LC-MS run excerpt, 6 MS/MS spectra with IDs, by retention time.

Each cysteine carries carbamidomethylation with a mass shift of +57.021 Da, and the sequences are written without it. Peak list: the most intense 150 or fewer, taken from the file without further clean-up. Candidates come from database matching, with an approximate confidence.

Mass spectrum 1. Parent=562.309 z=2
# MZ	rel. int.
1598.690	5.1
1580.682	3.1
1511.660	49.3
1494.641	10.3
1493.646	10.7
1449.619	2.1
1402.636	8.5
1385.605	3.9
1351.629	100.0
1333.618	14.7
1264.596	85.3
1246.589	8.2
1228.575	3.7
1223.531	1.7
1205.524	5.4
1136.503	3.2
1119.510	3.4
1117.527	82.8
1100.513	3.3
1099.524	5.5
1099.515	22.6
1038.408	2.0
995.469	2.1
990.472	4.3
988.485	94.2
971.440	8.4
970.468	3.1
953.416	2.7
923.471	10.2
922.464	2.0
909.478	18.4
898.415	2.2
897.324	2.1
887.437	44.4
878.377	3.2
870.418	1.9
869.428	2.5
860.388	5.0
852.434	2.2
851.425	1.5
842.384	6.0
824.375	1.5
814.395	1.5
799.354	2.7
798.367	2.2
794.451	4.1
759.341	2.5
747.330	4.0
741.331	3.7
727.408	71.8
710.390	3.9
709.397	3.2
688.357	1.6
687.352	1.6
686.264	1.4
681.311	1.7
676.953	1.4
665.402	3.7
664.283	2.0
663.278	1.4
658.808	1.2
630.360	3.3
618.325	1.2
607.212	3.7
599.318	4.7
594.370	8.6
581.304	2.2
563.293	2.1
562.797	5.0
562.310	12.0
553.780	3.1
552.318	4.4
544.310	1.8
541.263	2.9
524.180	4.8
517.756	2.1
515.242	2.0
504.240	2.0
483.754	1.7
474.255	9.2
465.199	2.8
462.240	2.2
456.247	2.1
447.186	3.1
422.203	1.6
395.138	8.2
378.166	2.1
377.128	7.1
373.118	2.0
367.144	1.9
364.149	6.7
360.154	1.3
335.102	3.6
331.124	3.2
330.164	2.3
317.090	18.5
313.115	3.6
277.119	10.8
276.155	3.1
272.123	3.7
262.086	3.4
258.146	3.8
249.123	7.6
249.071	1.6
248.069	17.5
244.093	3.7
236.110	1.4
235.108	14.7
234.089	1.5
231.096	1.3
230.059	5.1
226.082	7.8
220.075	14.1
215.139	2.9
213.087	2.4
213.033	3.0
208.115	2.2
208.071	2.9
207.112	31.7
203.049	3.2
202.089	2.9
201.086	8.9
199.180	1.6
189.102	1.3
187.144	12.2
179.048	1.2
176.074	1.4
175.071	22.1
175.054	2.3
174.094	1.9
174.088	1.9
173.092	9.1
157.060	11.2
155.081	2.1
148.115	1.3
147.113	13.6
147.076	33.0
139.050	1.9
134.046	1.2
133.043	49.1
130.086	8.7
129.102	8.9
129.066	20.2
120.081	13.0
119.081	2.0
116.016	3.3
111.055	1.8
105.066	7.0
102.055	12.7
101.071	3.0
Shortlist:
- TLDEAPRPPK: 90%
PTMs: none | Calculated mass: 1122.6033 Da | Matched intensity: 8% | Precursor neutral mass: 1122.603 Da
Ion assignments:
102.055,E immonium
129.102,y1-H2O
130.086,y1-NH3
147.113,y1
148.115,y1 isotope
187.144,a2
215.139,b2
330.164,b3
562.310,p 2+
594.370,y5
665.402,y6
794.451,y7
909.478,y8

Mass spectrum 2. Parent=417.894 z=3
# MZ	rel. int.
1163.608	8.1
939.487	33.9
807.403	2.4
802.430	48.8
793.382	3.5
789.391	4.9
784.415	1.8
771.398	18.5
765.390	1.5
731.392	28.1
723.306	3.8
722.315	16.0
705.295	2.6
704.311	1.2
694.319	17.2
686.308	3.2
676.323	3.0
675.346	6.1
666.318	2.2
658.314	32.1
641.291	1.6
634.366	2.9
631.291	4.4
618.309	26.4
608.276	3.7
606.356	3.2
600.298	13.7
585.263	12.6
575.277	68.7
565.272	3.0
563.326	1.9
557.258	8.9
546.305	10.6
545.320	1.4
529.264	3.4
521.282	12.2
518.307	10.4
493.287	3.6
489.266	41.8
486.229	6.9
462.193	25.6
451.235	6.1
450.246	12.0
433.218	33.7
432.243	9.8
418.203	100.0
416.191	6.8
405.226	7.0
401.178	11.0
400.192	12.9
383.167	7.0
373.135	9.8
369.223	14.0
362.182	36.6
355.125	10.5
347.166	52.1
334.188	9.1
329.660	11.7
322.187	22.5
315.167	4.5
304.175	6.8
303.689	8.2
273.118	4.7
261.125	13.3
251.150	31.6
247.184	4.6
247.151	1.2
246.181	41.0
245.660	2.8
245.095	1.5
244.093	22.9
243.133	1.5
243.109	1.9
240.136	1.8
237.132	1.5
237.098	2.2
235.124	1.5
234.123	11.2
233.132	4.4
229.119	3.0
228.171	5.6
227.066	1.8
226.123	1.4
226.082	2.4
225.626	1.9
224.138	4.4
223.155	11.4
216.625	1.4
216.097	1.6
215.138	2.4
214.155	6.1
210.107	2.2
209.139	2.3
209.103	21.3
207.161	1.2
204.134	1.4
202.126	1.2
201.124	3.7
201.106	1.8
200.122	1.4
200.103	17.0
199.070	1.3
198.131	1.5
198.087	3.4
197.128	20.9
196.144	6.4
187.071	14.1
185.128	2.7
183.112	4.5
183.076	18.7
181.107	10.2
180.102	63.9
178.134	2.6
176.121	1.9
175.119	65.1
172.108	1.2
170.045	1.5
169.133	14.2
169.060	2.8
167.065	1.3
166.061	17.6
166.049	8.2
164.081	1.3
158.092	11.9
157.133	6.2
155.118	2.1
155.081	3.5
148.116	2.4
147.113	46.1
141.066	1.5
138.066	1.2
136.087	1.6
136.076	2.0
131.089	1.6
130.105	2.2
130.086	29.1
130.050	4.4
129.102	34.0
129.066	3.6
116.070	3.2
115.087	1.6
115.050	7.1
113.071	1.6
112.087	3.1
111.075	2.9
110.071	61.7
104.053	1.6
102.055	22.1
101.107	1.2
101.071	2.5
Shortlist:
- AQIHALEGGEVK: 99%
PTMs: none | Calculated mass: 1250.6619 Da | Matched intensity: 38% | Precursor neutral mass: 1250.660 Da
Ion assignments:
101.071,Q immonium
101.107,K immonium
102.055,E immonium
110.071,H immonium
111.075,H immonium isotope
129.102,y1-H2O
130.086,y1-NH3
130.105,y1-H2O isotope
131.089,y1-NH3 isotope
147.113,y1
148.116,y1 isotope
172.108,a2
183.076,b2-NH3
200.103,b2
201.106,b2 isotope
216.625,y4 2+
225.626,b4 2+
226.082,internal EGG-H2O
228.171,y2-H2O
244.093,internal EGG
245.095,internal EGG isotope
246.181,y2
247.184,y2 isotope
322.187,internal IHA
373.135,internal EGGE
432.243,y4
433.218,b4-NH3
450.246,b4
489.266,y5
493.287,a5
521.282,b5
600.298,y6-H2O
618.309,y6
634.366,b6
731.392,y7
784.415,y8-H2O
802.430,y8
939.487,y9
1163.608,y11-NH3

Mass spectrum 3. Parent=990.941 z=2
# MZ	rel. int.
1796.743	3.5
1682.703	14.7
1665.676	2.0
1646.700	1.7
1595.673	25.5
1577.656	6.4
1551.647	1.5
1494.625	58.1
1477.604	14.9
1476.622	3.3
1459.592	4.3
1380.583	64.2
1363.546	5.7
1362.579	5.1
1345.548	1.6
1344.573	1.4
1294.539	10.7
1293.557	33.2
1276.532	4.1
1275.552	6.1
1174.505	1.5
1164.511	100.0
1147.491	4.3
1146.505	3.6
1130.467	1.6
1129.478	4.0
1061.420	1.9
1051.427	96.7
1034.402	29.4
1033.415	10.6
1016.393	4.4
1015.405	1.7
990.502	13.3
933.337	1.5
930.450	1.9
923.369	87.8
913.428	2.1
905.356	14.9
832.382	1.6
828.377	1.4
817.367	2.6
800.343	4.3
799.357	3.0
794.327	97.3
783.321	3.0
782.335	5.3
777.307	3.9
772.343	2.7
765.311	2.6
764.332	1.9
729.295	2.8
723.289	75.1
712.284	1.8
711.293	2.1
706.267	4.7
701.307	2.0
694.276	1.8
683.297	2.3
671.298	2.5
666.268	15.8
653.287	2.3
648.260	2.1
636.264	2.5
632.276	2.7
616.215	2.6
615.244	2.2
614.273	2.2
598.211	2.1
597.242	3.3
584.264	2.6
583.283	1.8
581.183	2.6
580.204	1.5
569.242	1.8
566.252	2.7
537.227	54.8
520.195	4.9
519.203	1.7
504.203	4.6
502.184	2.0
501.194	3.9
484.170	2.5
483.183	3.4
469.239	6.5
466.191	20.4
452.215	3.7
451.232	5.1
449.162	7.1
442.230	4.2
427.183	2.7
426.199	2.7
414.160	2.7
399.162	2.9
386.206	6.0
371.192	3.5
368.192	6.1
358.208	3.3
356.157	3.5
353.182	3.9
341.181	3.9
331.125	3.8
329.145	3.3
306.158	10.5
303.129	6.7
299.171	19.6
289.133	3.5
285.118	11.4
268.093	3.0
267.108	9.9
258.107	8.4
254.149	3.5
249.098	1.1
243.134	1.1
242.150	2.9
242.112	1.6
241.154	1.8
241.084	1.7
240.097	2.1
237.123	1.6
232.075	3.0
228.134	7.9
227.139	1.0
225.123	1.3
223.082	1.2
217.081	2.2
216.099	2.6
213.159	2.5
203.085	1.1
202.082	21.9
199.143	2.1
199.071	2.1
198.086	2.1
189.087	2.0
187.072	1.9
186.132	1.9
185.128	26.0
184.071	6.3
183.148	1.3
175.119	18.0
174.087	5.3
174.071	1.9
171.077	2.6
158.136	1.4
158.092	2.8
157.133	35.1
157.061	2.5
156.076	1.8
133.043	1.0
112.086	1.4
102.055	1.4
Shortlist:
- ALNSTNSELQEAGEACMR: 99%
PTMs: only the fixed ones | Calculated mass: 1979.8677 Da | Matched intensity: 85% | Precursor neutral mass: 1979.867 Da
Ion assignments:
102.055,E immonium
112.086,R-NH3 immonium
133.043,C(cam) immonium
157.133,a2
158.092,y1-NH3
158.136,a2 isotope
171.077,internal ST-H2O
174.087,internal NS-CO
175.119,y1
184.071,internal NS-H2O
185.128,b2
186.132,b2 isotope
187.072,internal GE
189.087,internal ST
198.086,internal TN-H2O
199.071,internal SE-H2O
202.082,internal NS
203.085,internal NS isotope
216.099,internal TN
217.081,internal SE
225.123,internal EL-H2O
228.134,internal LN
232.075,internal AC
240.097,internal QE-H2O
242.150,internal LQ
243.134,internal EL
258.107,internal QE
285.118,internal NST-H2O
289.133,y2-NH3
299.171,b3
303.129,internal NST
306.158,y2
329.145,internal QEA
331.125,internal NSE
353.182,internal ELQ-H2O
358.208,a4
368.192,b4-H2O
371.192,internal ELQ
386.206,b4
442.230,internal LQEA
449.162,y3-NH3
466.191,y3
469.239,b5-H2O
520.195,y4-NH3
537.227,y4
583.283,b6-H2O
584.264,b6-NH3
648.260,y5-H2O
666.268,y5
671.298,b7-NH3
706.267,y6-NH3
723.289,y6
777.307,y7-NH3
794.327,y7
799.357,b8-H2O
800.343,b8-NH3
817.367,b8
905.356,y8-H2O
913.428,b9-NH3
923.369,y8
930.450,b9
1033.415,y9-H2O
1034.402,y9-NH3
1051.427,y9
1146.505,y10-H2O
1147.491,y10-NH3
1164.511,y10
1275.552,y11-H2O
1276.532,y11-NH3
1293.557,y11
1362.579,y12-H2O
1380.583,y12
1476.622,y13-H2O
1477.604,y13-NH3
1494.625,y13
1577.656,y14-H2O
1595.673,y14
1665.676,y15-NH3
1682.703,y15
1796.743,y16

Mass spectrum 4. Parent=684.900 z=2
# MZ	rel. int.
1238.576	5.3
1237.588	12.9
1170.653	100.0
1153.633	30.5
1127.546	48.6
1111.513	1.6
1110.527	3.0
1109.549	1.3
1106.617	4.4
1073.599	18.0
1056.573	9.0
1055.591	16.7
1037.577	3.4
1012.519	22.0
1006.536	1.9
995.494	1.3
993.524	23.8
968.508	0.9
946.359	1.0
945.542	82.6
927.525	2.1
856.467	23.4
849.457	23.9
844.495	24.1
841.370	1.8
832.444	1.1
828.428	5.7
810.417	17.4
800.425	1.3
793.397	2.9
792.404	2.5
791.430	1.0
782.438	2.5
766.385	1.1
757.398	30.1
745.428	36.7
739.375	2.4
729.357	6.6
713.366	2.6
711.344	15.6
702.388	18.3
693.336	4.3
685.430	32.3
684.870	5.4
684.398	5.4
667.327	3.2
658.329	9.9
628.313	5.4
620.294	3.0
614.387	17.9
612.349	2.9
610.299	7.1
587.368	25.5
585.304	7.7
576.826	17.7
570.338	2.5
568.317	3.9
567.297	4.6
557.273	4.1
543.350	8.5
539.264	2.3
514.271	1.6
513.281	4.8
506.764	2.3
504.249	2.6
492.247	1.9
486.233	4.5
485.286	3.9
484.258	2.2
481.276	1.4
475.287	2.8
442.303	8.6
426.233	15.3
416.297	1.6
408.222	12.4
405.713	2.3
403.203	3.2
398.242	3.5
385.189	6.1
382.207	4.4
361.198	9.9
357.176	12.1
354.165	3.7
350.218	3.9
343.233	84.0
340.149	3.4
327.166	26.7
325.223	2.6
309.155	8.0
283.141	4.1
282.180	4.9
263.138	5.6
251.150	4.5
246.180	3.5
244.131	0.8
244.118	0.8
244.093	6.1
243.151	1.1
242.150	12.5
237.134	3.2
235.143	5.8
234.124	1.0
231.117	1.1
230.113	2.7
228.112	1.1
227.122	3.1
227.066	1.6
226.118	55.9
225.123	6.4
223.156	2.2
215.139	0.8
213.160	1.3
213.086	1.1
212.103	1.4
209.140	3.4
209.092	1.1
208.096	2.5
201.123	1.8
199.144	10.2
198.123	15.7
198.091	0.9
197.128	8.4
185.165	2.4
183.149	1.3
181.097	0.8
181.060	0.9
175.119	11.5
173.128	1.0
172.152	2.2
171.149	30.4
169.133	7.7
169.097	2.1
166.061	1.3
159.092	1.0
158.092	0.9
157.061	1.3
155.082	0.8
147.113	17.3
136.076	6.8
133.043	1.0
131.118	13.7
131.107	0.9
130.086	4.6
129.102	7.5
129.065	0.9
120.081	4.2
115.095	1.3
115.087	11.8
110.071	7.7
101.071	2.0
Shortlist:
- VVPQTVMATVPVK: 99%
PTMs: none | Calculated mass: 1367.7847 Da | Matched intensity: 52% | Precursor neutral mass: 1367.785 Da
Ion assignments:
101.071,Q immonium
129.102,y1-H2O
130.086,y1-NH3
147.113,y1
169.133,internal VP-CO
171.149,a2
172.152,a2 isotope
173.128,internal TV-CO
197.128,internal VP
198.123,internal PQ-CO
199.144,b2
201.123,internal TV
212.103,internal QT-H2O
226.118,internal PQ
227.122,internal PQ isotope
230.113,internal QT
231.117,internal VM
246.180,y2
309.155,internal PQT-H2O
325.223,y3-H2O
327.166,internal PQT
343.233,y3
403.203,internal TVMA
426.233,internal VPQT
442.303,y4
543.350,y5
557.273,internal PQTVM
576.826,y11-H2O 2+
614.387,y6
628.313,internal PQTVMA
745.428,y7
844.495,y8
927.525,y9-H2O
945.542,y9
1055.591,y10-H2O
1056.573,y10-NH3
1073.599,y10
1153.633,y11-NH3
1170.653,y11

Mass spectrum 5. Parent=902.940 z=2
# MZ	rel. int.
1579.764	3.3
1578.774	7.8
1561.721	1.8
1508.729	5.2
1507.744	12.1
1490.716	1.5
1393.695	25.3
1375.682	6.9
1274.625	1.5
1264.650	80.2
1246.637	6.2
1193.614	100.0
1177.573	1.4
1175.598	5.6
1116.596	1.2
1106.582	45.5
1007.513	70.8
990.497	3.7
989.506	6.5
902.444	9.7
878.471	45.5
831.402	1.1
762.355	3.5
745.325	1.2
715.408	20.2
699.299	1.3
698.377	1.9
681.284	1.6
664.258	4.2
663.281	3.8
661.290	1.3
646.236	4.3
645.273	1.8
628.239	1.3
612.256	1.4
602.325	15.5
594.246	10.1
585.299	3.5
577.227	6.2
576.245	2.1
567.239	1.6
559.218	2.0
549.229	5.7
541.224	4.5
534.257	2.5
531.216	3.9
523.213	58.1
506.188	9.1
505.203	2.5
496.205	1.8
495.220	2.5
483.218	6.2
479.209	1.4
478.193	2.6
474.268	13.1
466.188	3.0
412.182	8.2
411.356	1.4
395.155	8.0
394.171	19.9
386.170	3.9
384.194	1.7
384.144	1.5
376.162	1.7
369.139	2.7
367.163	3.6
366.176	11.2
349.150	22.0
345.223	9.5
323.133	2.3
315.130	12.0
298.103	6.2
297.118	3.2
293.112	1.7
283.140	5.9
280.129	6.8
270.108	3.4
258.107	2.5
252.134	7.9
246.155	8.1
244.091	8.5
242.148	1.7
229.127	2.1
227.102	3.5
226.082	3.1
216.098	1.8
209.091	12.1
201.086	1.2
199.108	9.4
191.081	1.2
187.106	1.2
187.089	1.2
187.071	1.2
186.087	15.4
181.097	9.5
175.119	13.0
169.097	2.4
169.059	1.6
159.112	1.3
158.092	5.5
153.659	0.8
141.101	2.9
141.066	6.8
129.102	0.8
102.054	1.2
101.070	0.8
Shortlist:
- EPANEASVEYLQEVAR: 99%
PTMs: none | Calculated mass: 1803.8639 Da | Matched intensity: 80% | Precursor neutral mass: 1803.865 Da
Ion assignments:
101.070,Q immonium
102.054,a1
141.101,internal PA-CO
158.092,y1-NH3
159.112,internal SV-CO
169.097,internal PA
175.119,y1
186.087,internal AN
187.089,internal AN isotope
187.106,internal SV
199.108,a2
201.086,internal EA
209.091,b2-H2O
216.098,internal NE-CO
226.082,internal NE-H2O
227.102,b2
229.127,y2-NH3
242.148,internal LQ
244.091,internal NE
246.155,y2
258.107,internal QE
280.129,b3-H2O
283.140,internal PAN
293.112,internal EY
297.118,internal ANE-H2O
315.130,internal ANE
345.223,y3
394.171,b4-H2O
395.155,b4-NH3
412.182,b4
474.268,y4
479.209,internal SVEY
483.218,internal PANEA
523.213,b5-H2O
534.257,internal EYLQ
541.224,b5
585.299,y5-NH3
594.246,b6-H2O
602.325,y5
612.256,b6
681.284,b7-H2O
698.377,y6-NH3
699.299,b7
715.408,y6
878.471,y7
989.506,y8-H2O
1007.513,y8
1106.582,y9
1175.598,y10-H2O
1193.614,y10
1246.637,y11-H2O
1264.650,y11
1375.682,y12-H2O
1393.695,y12
1490.716,y13-NH3
1507.744,y13
1578.774,y14
1579.764,y14 isotope

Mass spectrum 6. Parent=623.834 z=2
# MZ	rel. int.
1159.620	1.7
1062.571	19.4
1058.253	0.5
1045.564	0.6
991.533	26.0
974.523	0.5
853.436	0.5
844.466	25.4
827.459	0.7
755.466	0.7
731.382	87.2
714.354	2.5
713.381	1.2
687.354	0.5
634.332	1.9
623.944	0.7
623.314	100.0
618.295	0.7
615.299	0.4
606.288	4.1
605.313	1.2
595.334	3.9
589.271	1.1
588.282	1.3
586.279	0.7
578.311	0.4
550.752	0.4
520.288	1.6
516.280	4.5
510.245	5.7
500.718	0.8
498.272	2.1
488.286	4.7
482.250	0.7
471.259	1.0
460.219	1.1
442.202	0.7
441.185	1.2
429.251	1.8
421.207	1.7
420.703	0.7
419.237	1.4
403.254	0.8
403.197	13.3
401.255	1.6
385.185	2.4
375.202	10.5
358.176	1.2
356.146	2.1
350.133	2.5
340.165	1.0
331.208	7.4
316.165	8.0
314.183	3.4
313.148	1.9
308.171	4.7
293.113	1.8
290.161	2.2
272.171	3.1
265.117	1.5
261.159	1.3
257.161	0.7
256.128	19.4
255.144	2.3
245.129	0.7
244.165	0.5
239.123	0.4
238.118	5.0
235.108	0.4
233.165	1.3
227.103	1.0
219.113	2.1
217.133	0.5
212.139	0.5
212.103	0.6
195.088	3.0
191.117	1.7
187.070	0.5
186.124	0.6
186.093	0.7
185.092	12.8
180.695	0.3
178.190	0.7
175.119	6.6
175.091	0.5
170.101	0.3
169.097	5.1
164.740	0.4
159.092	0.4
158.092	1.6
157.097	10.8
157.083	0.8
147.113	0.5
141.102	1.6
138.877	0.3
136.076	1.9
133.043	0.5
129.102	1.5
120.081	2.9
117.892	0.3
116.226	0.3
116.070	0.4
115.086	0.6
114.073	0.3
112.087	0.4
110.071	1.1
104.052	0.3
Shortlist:
- SPAFLPNTFPR: 99%
PTMs: none | Calculated mass: 1245.6506 Da | Matched intensity: 62% | Precursor neutral mass: 1245.653 Da
Ion assignments:
112.087,R-NH3 immonium
120.081,F immonium
141.102,internal PA-CO
157.097,a2
158.092,y1-NH3
169.097,internal PA
170.101,internal PA isotope
175.119,y1
185.092,b2
186.093,b2 isotope
191.117,internal AF-CO
212.103,internal PN
217.133,internal FP-CO
219.113,internal AF
233.165,internal FL-CO
238.118,b3-H2O
239.123,b3-H2O isotope
245.129,internal FP
255.144,y2-NH3
256.128,b3
261.159,internal FL
272.171,y2
313.148,internal PNT
316.165,internal PAF
375.202,a4
385.185,b4-H2O
403.197,b4
419.237,y3
429.251,internal PAFL
460.219,internal PNTF
488.286,a5
498.272,b5-H2O
516.280,b5
520.288,y4
634.332,y5
714.354,y6-NH3
731.382,y6
844.466,y7
991.533,y8
1062.571,y9
1159.620,y10

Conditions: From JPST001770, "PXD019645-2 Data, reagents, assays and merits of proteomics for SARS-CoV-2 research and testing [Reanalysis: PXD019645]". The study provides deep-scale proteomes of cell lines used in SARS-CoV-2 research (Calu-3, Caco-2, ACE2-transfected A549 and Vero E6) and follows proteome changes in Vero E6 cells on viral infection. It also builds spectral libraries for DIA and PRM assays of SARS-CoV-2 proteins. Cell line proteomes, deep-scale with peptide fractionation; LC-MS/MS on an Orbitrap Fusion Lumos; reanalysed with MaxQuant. The protein sample was treated with trypsin for digestion. What were the spectra measured on? Orbitrap Fusion Lumos.